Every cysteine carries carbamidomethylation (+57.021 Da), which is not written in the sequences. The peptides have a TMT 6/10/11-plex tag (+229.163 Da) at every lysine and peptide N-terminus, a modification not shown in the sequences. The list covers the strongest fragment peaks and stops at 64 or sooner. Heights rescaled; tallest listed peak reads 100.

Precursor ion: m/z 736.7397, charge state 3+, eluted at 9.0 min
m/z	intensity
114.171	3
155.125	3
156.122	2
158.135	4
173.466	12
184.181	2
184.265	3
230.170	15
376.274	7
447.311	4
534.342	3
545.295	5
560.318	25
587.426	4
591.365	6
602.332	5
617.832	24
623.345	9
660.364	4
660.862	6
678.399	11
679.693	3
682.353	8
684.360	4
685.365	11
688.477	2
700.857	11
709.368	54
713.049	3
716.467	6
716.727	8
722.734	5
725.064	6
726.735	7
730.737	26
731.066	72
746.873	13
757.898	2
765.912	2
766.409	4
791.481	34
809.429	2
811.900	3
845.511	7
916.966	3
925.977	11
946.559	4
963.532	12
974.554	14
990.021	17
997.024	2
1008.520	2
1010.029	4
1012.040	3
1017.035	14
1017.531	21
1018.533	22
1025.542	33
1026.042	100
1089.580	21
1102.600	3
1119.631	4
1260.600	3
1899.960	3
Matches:
#1 KEEEDRGDISGSAK 0.99
Molecular formula: C84[13C]12H161N22[15N]3O33 | Bond coverage: 12 of 13 | Observed mass: 2207.197 Da | Order taken from the database: G7-D8
Peak identities: y1 +K = 376.274, y2 +A = 447.311, y3 +S = 534.342, y4 +G = 591.365, y5 +S = 678.399, y6 +I = 791.481, y8 +GD = 963.532, y9 +R = 1119.631, y9^2 = 560.318, y10^2 +D = 617.832, y11^2 +E = 682.353, y12^2 +E = 746.873, b1 +K = 587.426, b2 +E = 716.467, b3 +E = 845.511, b4 +E = 974.554, b5 +D = 1089.580, b5^2 = 545.295, b6^2 +R = 623.345, b8^2 +GD = 709.368, b9^2 +I = 765.912, b10^2 +S = 809.429, b13^2 +GSA = 916.966, y9-17 = 1102.600, b8-17^2 = 700.857, a2 = 688.477, a4 = 946.559, precursor-18^3 = 730.737, precursor-17^3 = 731.066, tag ion = 230.170, b9^2 iso1 = 766.409

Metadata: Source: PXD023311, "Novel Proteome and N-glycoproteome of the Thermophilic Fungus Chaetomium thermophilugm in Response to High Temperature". The analysed material came from Thermochaetoides thermophila. The sample: strain: CGMCC 3.17990; material: mycelium; medium: CCM medium; time: 3 days growth; temperature: 30, 50 and 55 °C mixed in one TMT set; fraction: 5. The protein sample was treated with trypsin for digestion. Spectra from Q Exactive Plus, fragmentation method HCD.